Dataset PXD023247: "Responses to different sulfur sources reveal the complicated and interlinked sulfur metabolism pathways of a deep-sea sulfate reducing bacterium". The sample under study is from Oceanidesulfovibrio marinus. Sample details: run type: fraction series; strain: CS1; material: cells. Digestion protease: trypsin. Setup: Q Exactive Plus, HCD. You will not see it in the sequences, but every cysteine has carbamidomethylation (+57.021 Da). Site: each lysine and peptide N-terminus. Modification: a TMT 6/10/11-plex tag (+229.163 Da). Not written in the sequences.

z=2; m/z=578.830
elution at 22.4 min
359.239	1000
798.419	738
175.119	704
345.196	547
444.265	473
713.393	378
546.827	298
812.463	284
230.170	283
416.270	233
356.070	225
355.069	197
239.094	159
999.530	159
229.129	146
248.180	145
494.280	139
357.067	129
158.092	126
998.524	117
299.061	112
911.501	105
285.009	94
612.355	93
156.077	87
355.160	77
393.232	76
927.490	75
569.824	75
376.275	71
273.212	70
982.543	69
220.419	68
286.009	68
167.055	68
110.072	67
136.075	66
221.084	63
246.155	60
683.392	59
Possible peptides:
1) DVPAADIAR | 99%
Elemental formula: C47[13C]4H86N13[15N]O16 | Calculated mass: 1155.6451 Da | Protein: Electron transfer flavoprotein subunit beta (DQK91_00990, A0A6P1ZL71) | Residues whose order the peaks leave open: P3-A4
Fragment assignments:
m/z 359.24: y3
m/z 798.42: b6
m/z 175.12: y1
m/z 345.20: b1
m/z 444.27: b2
m/z 713.39: y7
m/z 812.46: y8
m/z 230.17: tag ion
m/z 416.27: a2
m/z 229.13: y2-NH3
m/z 158.09: y1-NH3
m/z 911.50: b7
m/z 612.36: b4
m/z 355.16: PAAD internal
m/z 569.82: precursor-H2O^2+
m/z 982.54: b8
m/z 246.16: y2
m/z 683.39: b5